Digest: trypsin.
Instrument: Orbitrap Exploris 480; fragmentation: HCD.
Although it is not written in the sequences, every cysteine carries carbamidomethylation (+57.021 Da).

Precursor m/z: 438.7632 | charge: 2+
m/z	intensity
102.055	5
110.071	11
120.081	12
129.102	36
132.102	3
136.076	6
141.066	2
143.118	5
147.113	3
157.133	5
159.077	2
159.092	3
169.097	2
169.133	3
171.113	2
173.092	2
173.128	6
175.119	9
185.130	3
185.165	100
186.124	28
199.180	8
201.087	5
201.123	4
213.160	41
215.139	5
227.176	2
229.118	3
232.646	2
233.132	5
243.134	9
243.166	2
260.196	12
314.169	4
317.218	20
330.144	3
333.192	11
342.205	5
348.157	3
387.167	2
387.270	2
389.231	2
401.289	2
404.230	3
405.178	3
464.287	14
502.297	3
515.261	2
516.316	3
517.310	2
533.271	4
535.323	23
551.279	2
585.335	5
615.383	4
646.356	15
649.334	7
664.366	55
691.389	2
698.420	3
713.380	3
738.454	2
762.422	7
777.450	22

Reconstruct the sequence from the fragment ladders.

Precursor m/z = 438.7632, charge = 2+, neutral mass = 875.512 Da.

y ions: C-terminus first, starting mass water plus a proton (19.018):
y1 132.102: +113.084 = L/I
y2 260.196: +128.094 = K
y3 317.218: +57.022 = G
y4 464.287: +147.069 = F
y5 535.323: +71.036 = A
y6 664.366: +129.043 = E
y7 777.450: +113.084 = L/I
Last y -> MH+ (whole peptide): 99.07 = V

b series, N-terminal residue first, counted from a proton (1.007):
b2 213.160: +212.153 = a gap (could be L/I + V, in either order)
b3 342.205: +129.045 = E

VLEAFGKL, calculated mass 875.512 Da, is the peptide that was matched. Telling L from I takes more than these masses.

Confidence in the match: high
Ions assigned: imm. E = 102.06; imm. F = 120.08; y1 = 132.10; internal-EA-CO = 173.09; a2 = 185.17; internal-GK = 186.12; internal-EA = 201.09; b2 = 213.16; internal-LE-CO = 215.14; y4^2+ = 232.65; internal-LE = 243.13; y2 = 260.20; internal-LEA = 314.17; y3 = 317.22; internal-EAF-H2O = 330.14; internal-FGK = 333.19; b3 = 342.21; internal-EAF = 348.16; y7^2+ = 389.23; internal-AFGK = 404.23; internal-EAFG = 405.18; y4 = 464.29; y5 = 535.32; y6-H2O = 646.36; y6 = 664.37; y7 = 777.45